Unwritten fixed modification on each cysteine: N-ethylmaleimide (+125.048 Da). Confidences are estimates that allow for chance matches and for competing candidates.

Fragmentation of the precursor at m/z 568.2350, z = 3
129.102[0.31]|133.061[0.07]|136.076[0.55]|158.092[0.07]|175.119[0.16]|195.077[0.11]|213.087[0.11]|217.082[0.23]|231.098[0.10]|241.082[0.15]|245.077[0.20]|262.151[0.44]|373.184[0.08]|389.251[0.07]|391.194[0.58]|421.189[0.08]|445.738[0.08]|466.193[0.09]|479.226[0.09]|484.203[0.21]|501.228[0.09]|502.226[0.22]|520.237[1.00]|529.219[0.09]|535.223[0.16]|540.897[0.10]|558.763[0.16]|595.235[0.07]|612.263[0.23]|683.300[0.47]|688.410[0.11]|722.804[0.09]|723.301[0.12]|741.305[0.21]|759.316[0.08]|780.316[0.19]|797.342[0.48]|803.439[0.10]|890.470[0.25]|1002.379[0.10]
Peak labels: 175.119 [y1], 262.151 [y2], 391.194 [y3], 520.237 [y4], 683.300 [y5], 797.342 [y6], 722.804 [y11^2], 759.316 [b6], 158.092 [y1-NH3], 373.184 [y3-H2O], 502.226 [y4-H2O], 780.316 [y6-NH3], 241.082 [b2-H2O], 484.203 [b4-H2O], 612.263 [b5-H2O], 741.305 [b6-H2O], 1002.379 [b8-H2O], 231.098 [a2], 217.082 [internal-ES], 501.228 [internal-EKDQ], 136.076 [immonium Y], 723.301 [y11^2 M+1]
Rank 1: EEKDQEM(ox)NYEESR
Certainty: very strong, 99%
Runners-up: none in contention
Mods: oxidation on M7
Chemical formula: C67H103N19O31S
Theoretical neutral mass: 1701.6788 Da
Share of listed intensity explained: 72%
Backbone bonds with an ion: 8 of 12
Peptide ends: one end was not made by the enzyme
Order not fixed by the main ion series: K3-E6

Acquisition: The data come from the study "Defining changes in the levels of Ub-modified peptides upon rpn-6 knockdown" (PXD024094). Species sampled: Caenorhabditis elegans. Experimental condition: material: whole worms; genotype: wild type; time: day 5 of adulthood; extract: diGly (K-ε-GG) peptide enrichment; treatment: vector RNAi (control). Protein digestion was performed with trypsin. Spectra from Q Exactive HF, fragmentation method HCD.